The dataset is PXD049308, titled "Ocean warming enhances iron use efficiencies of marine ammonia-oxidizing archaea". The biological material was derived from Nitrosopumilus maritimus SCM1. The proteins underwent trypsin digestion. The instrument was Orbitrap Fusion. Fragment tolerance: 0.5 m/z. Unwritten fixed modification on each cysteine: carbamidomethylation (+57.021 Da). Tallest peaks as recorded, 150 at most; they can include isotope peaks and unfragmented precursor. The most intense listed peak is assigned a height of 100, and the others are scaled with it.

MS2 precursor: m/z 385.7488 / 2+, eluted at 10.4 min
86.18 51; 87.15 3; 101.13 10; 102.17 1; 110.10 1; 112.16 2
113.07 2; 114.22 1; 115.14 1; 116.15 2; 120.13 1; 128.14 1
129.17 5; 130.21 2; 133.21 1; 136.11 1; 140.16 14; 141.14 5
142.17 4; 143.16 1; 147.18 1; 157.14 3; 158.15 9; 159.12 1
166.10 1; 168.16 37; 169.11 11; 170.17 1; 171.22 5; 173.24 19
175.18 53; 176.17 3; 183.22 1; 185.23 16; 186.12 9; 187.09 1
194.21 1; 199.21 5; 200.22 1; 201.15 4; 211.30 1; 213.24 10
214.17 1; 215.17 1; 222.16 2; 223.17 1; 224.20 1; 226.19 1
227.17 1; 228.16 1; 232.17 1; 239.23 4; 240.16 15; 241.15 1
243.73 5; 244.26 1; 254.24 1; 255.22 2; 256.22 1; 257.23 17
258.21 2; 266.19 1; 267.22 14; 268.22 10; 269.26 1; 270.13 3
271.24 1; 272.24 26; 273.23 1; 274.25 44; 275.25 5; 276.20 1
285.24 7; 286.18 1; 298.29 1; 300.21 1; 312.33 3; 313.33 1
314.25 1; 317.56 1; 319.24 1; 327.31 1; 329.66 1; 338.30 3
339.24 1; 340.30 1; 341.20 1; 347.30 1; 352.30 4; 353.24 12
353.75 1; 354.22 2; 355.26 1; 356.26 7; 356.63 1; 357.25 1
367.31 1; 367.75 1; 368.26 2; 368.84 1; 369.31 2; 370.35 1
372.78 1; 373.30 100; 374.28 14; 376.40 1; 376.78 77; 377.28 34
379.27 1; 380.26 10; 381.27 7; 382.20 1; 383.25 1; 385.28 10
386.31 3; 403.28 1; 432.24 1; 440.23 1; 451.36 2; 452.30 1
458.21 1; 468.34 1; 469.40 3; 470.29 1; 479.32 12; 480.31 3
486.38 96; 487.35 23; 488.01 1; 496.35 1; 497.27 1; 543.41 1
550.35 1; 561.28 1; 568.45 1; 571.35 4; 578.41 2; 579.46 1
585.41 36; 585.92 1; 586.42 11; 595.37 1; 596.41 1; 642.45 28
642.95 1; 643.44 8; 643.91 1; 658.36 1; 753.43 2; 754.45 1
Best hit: QGVIVVR
Conf.: very high, 99%
Formula: C34H63N11O9; Theoretical neutral mass: 769.4810 Da; Error: +2.6 ppm; Share of listed intensity explained: 65%; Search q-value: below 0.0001; Neutral mass: 769.483 Da
Annotated peaks: 175.18 -> y1, 274.25 -> y2, 373.30 -> y3, 486.38 -> y4, 243.73 -> y4++, 585.41 -> y5, 642.45 -> y6, 186.12 -> b2, 285.24 -> b3, 157.14 -> y1-H2O, 356.26 -> y3-NH3, 168.16 -> b2-H2O, 267.22 -> b3-H2O, 380.26 -> b4-H2O, 479.32 -> b5-H2O, 101.13 -> a1, 158.15 -> a2 or y1-NH3, 257.23 -> a3 or y2-NH3, 376.78 -> parent-H2O++, 86.18 -> Imm-L/I, 374.28 -> y3 iso1, 487.35 -> y4 iso1